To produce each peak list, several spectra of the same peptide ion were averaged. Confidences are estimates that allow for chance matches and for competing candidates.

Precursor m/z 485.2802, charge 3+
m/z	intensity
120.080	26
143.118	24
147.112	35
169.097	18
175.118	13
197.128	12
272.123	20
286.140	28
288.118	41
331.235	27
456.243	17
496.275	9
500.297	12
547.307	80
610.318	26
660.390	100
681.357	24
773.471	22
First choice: VN(deam)GIAPGAILTDALK, 99%
PTMs: deamidation on N2 | Molecular formula: C65H112N16O21 | Protein match: 7alpha-hydroxysteroid dehydrogenase (hdhA, P0AET8) | Protein positions: 184-198 | Organism: Escherichia coli
Assigned peaks: y6 = 660.390, y5 = 547.307, int TDA = 288.118, y1 = 147.112, int N(deam)GI = 286.140, y3 = 331.235, b7 = 610.318, b8 = 681.357, y7 = 773.471, b3 = 272.123, int AP = 169.097, b5 = 456.243

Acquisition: The origin of the sample is Escherichia coli. The peptide ions were fragmented by HCD.